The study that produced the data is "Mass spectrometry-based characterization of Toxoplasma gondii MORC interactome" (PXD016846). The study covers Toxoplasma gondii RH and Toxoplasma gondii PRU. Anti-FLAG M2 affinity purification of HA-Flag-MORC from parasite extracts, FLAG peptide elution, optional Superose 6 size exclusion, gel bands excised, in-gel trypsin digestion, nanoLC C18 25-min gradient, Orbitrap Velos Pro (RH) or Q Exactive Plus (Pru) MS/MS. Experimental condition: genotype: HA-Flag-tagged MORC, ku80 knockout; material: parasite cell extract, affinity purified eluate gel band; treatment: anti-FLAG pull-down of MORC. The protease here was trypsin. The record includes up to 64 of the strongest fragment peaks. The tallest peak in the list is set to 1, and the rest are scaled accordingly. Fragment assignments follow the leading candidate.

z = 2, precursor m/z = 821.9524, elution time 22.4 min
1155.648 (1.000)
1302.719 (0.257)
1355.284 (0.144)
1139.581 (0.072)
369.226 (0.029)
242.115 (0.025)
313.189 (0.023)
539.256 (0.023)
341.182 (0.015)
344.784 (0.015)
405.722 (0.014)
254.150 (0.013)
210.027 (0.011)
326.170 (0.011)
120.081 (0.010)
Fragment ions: y3 at 369.23; y11 at 1155.65; y12 at 1302.72; b3 at 242.12; b4 at 341.18; a4 at 313.19; internal-PGV at 254.15; immonium F at 120.08
Assignment: SPGVFPTFSVAAIPPR (fairly high)
Theoretical neutral mass: 1641.8879 Da
Mass error: +1.4 ppm
Intensity explained: 83%
Bond coverage: 4 of 15
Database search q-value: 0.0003
Stretches of unproven order: S1-G3, P6-I13, P14-R16